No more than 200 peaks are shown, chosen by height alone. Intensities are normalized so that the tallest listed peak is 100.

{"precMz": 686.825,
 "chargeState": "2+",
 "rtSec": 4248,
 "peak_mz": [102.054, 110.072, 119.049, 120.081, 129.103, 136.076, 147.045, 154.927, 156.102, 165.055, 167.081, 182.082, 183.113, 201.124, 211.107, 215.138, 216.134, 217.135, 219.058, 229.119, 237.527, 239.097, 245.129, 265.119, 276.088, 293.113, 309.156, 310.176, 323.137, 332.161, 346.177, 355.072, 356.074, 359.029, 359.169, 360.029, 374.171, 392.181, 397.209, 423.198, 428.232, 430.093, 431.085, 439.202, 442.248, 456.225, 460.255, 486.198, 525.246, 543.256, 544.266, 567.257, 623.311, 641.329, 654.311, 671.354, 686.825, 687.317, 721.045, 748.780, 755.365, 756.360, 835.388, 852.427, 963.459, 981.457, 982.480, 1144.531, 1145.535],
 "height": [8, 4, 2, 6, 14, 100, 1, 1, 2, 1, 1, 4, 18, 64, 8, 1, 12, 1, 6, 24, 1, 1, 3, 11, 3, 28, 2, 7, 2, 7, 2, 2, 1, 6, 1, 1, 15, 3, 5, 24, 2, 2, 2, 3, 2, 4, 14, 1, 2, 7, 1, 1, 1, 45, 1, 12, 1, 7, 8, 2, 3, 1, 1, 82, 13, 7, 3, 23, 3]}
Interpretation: EVYEPNPFSKY
Est. probability: 99%
Modifications: none; Elemental formula: C65H89N13O20; Theoretical neutral mass: 1371.6347 Da; Explained intensity: 80%; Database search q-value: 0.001; Protein's organism: Homo sapiens; Measured neutral mass: 1371.635 Da; Order taken from the database: E1-V2, P7-F8
Interpreted peaks:
y1 182.082
y2 310.176
y3 397.209
y5 641.329
y6 755.365
y7 852.427
y8 981.457
y9 1144.531
b2 229.119
b3 392.181
y5-H2O 623.311
y8-H2O 963.459
b2-H2O 211.107
b3-H2O 374.171
a1 102.054
a2 201.124
p(2+) 686.825
SK internal 216.134
PF-CO internal 217.135
PF internal 245.129
YE-CO internal 265.119
YE internal 293.113
PNP internal 309.156
PFS internal 332.161
NPF internal 359.169
PNPF internal 456.225
PFSK internal 460.255
PNPFS internal 543.256
PNPFSK internal 671.354
Imm-F 120.081
Imm-Y 136.076
y9 13C 1145.535

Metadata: The analysed material came from Homo sapiens. Experimental condition: extract: MHC class I immunoprecipitated peptides. Enzyme field: none; sample not digested. Data were collected on orbitrap.